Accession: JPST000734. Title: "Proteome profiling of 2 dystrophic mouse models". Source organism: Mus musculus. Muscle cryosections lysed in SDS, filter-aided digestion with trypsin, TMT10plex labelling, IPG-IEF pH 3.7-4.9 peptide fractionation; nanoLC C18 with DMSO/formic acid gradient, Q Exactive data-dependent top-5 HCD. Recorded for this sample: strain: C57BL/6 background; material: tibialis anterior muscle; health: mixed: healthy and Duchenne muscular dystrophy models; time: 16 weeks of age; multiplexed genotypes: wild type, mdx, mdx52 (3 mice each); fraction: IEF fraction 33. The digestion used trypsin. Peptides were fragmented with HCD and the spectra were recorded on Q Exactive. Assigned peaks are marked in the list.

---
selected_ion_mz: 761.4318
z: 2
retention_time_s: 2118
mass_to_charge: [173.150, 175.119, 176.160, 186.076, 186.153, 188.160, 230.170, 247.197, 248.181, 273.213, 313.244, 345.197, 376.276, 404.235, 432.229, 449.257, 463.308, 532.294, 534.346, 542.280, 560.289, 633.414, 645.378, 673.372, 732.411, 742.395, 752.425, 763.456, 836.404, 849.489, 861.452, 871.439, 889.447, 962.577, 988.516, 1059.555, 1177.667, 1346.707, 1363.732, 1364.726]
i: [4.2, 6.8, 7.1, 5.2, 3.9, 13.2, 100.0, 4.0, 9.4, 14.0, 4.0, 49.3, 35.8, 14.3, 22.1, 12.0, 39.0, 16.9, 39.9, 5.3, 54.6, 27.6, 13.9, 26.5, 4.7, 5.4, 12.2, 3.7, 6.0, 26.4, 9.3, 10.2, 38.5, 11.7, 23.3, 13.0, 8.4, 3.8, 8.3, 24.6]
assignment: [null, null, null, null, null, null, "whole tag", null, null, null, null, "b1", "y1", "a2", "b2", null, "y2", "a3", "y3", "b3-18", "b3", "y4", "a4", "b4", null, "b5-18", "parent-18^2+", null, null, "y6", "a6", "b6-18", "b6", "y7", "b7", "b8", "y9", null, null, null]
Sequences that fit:
1) (+229.16)-DSQLSEVASK(+229.16) | 0.99
Mods: a TMT 6/10/11-plex tag on the N-terminus and a TMT 6/10/11-plex tag on K10 | Molecular formula: C59[13C]8H114N14[15N]2O23 | Calculated mass: 1520.8452 Da | Error: +2.5 ppm | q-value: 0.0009 | From protein: Nucleolar and coiled-body phosphoprotein 1 (Nolc1, E9Q5C9) | Species: Mus musculus | Observed mass: 1520.849 Da